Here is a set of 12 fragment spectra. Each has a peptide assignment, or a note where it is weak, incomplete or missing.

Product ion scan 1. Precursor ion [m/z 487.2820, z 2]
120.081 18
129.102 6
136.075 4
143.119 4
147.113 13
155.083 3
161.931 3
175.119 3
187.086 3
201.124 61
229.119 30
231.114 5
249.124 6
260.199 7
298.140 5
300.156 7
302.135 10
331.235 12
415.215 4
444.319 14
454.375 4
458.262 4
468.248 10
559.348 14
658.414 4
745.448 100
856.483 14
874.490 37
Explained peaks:
- 129.102: y1-H2O
- 147.113: y1
- 201.124: a2
- 229.119: b2
- 260.199: y2
- 298.140: b3-H2O
- 300.156: int DLA
- 302.135: int SVD
- 331.235: y3
- 415.215: b4
- 444.319: y4
- 559.348: y5
- 658.414: y6
- 745.448: y7
- 856.483: y8-H2O
- 874.490: y8
Peptide call: VESVDLALK
Conf.: very high, 99%
Runners-up: none

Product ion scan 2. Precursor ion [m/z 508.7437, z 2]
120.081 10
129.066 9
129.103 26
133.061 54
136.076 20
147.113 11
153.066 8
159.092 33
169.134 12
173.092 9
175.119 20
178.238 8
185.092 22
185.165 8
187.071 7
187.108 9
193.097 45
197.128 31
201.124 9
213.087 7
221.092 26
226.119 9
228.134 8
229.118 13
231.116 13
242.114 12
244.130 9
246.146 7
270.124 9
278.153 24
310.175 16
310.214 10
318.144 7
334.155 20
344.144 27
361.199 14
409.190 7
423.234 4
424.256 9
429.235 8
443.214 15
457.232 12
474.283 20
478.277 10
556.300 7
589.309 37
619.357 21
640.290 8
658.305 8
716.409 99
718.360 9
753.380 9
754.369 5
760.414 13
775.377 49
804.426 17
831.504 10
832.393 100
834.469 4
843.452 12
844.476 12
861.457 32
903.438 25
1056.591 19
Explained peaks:
- 159.092: imm. W
- 175.119: y1
- 185.092: b2
- 242.114: b3
- 361.199: y2
- 443.214: y8-H2O++
- 474.283: y3
- 589.309: y4
- 718.360: y5
- 775.377: y6
- 832.393: y7
- 903.438: y8
Peptide call: [Acetyl]-AAGGEDLWR
Conf.: very high, 99%
Runners-up: none

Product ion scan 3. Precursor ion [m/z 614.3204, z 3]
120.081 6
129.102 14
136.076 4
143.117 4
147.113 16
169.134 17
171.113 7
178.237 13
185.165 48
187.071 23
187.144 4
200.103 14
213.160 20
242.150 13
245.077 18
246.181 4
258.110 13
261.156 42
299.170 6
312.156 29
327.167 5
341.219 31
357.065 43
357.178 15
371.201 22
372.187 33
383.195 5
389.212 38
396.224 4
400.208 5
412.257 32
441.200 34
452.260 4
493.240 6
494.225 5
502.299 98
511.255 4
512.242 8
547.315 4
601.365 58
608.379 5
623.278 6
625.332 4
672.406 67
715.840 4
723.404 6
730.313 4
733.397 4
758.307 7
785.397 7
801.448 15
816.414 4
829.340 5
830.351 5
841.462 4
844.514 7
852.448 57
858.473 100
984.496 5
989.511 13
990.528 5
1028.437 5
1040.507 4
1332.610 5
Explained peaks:
- 129.102: y1-H2O
- 143.117: int AV-CO
- 147.113: y1
- 171.113: int AV
- 185.165: a2
- 187.071: int GE
- 200.103: int QA
- 213.160: b2
- 242.150: int IQ
- 245.077: int DE
- 258.110: int GEA
- 261.156: y2
- 299.170: int VQA
- 312.156: int PVD
- 341.219: b3
- 357.178: int GEAV
- 372.187: y3-NH3
- 383.195: int APVD
- 389.212: y3
- 396.224: int VQAP
- 412.257: b4
- 441.200: int PVDE
- 502.299: y4
- 601.365: y5
- 608.379: b6
- 672.406: y6
- 723.404: b7
- 801.448: y7
- 852.448: b8
- 858.473: y8
- 989.511: y9
- 1040.507: b10
Peptide call: LVQAPVDEMGEAVIQNK
Conf.: very high, 99%
Runners-up: none

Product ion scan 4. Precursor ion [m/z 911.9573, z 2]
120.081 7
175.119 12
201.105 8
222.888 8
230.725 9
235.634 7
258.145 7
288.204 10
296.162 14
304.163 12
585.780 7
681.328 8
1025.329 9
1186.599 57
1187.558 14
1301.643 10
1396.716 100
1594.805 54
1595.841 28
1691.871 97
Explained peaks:
- 175.119: y1
- 201.105: a2
- 296.162: int PPT
- 1186.599: y10
- 1396.716: y12
- 1594.805: y14
- 1691.871: y15
Peptide call: MPPTPLPESMLPELDR
Conf.: high, 90%
Runners-up: none

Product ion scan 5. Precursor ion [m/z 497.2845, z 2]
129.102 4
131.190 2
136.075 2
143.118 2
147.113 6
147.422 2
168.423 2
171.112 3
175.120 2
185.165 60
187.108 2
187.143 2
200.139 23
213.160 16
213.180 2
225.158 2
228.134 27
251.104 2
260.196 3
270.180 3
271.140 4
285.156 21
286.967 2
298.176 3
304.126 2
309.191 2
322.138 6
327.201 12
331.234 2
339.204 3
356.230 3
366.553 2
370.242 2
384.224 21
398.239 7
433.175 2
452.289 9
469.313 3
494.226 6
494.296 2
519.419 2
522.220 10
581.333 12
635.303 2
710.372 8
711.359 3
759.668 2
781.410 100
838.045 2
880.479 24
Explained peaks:
- 129.102: y1-H2O
- 136.075: imm. Y
- 143.118: int VA-CO
- 147.113: y1
- 171.112: int VA
- 185.165: a2
- 213.160: b2
- 251.104: int SY
- 260.196: y2
- 322.138: int SYA
- 331.234: y3
- 494.296: y4
- 581.333: y5
- 710.372: y6
- 781.410: y7
- 880.479: y8
Peptide call: IVAESYAIK
Conf.: very high, 99%
Runners-up: none

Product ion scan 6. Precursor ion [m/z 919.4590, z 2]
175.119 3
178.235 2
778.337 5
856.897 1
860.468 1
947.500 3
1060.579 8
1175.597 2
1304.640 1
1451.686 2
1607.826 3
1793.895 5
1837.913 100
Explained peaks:
- 175.119: y1
- 778.337: b6
- 860.468: y8
- 947.500: y9
- 1060.579: y10
- 1304.640: y12
- 1607.826: y14
- 1837.913: parent
Peptide call: TERFEDLSAMAAELVR
Conf.: high, 90%
Runners-up: none

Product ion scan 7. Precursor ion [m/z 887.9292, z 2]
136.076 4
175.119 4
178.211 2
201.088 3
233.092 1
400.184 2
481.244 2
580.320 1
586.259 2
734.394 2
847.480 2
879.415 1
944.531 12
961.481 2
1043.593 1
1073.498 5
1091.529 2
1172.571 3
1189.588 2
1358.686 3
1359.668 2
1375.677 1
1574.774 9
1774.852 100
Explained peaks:
- 175.119: y1
- 201.088: b2
- 400.184: b4
- 481.244: y7++
- 586.259: b5
- 879.415: parent-NH3++
- 961.481: y7
- 1073.498: y8-NH3
- 1172.571: y9-NH3
- 1189.588: y9
- 1375.677: y10
- 1574.774: y12
- 1774.852: parent
Peptide call: AEAQWVESVEEWRR
Conf.: high, 90%
Runners-up: none

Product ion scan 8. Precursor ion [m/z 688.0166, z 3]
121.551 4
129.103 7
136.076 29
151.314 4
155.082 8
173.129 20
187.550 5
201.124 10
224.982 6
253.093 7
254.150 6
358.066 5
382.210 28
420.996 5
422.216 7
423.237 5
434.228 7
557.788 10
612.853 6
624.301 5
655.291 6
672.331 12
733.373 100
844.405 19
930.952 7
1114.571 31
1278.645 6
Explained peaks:
- 129.103: y1-H2O
- 136.076: imm. Y
- 155.082: int PG
- 173.129: a2
- 201.124: b2
- 254.150: int PGV
- 382.210: int PGVQ
- 422.216: y8-H2O++
- 434.228: y4
- 557.788: y11++
- 655.291: b6-NH3
- 672.331: b6
- 733.373: y7
- 844.405: y8-NH3
- 1114.571: y11
Peptide call: SIEENVIYPGVQPTTAESK
Conf.: high, 90%
Runners-up: none

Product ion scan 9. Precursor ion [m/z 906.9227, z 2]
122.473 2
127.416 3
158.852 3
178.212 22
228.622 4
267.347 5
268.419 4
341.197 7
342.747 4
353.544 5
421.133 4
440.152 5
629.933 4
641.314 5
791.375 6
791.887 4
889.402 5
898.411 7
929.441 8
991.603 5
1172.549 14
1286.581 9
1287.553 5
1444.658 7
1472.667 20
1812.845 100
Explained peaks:
- 341.197: y3
- 641.314: y5
- 791.375: y14-H2O++
- 898.411: parent-NH3++
- 929.441: b9
- 1172.549: b11
- 1286.581: b12
- 1472.667: b13
- 1812.845: parent
Peptide call: GRGFPGIEDQDNWHGK
Conf.: high, 90%
Runners-up: none

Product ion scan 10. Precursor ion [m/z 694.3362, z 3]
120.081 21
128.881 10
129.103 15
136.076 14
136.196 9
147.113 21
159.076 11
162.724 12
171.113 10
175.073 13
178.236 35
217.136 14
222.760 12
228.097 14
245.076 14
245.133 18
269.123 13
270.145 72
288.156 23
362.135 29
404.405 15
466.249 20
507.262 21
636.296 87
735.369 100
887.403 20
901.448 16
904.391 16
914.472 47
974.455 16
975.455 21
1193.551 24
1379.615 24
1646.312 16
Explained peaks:
- 129.103: y1-H2O
- 147.113: y1
- 171.113: int LG
- 175.073: b2
- 217.136: int IM-CO
- 245.133: int IM
- 270.145: b3-H2O
- 288.156: b3
- 507.262: y4
- 735.369: y6
- 1193.551: y10
- 1379.615: y12
Peptide call: SSIMLGLGESDQQVEQTMK
Conf.: high, 90%
Runners-up: none

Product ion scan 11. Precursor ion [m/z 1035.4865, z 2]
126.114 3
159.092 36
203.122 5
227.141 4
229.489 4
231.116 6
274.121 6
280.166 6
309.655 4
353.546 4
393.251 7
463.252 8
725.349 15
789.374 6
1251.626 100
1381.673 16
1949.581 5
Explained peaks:
- 159.092: imm. W
- 203.122: a2
- 231.116: b2
- 274.121: int WS
- 463.252: y4
- 725.349: y6
- 1251.626: y12
Peptide call: VMWSWEPSASAIFDSQTK
Conf.: low, 60%
Runners-up: anything else (low, 40%)

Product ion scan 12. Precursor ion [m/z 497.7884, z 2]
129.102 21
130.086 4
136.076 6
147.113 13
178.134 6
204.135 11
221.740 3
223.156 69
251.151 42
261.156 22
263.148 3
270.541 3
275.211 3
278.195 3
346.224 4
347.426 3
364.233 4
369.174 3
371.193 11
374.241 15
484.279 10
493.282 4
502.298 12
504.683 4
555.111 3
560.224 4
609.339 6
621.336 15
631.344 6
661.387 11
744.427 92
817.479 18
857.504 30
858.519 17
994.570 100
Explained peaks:
- 129.102: y1-H2O
- 130.086: y1-NH3
- 147.113: y1
- 204.135: y2
- 223.156: a2
- 251.151: b2
- 261.156: y3
- 346.224: b3-H2O
- 364.233: b3
- 371.193: int IEQ
- 374.241: y4
- 484.279: int IIEQ
- 493.282: b4
- 502.298: y5
- 621.336: b5
- 631.344: y6
- 744.427: y7
- 857.504: y8
- 994.570: parent
Peptide call: HIIEQLGGK
Conf.: very high, 99%
Runners-up: none

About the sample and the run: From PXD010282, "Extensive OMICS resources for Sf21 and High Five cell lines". The study's record names Spodoptera frugiperda and Trichoplusia ni. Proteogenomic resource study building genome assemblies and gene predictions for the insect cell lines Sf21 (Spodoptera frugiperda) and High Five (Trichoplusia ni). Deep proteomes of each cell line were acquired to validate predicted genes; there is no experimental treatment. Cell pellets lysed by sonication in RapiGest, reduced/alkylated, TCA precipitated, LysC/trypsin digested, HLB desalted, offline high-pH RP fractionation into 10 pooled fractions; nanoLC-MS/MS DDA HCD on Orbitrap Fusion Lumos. The protease used was trypsin. The peak lists were processed by MaxQuant, which moves fragments of known charge to their 1+ m/z.